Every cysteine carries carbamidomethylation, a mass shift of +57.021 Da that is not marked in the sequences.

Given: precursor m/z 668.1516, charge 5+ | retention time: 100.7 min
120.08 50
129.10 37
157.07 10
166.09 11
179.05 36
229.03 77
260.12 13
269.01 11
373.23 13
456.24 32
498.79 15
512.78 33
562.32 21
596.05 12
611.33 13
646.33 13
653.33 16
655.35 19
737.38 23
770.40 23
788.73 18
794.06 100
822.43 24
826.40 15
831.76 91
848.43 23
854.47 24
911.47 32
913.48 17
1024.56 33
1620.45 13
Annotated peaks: y3 260.12, b8 911.47, b8^2 456.24, b9 1024.56, b9^2 512.78, b10^2 562.32, b12^2 655.35, immonium F 120.08
Candidate sequences:
- KVIHDNFGIVEGLMTTVHAITATQKTVDGPSG (tentative, 60%)
Measured neutral mass: 3335.722 Da

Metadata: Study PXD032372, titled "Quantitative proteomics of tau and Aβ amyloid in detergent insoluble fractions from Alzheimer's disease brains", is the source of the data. This one is from Homo sapiens. The protease used was Lys-N. Fragmentation by HCD; spectra measured on Orbitrap Eclipse.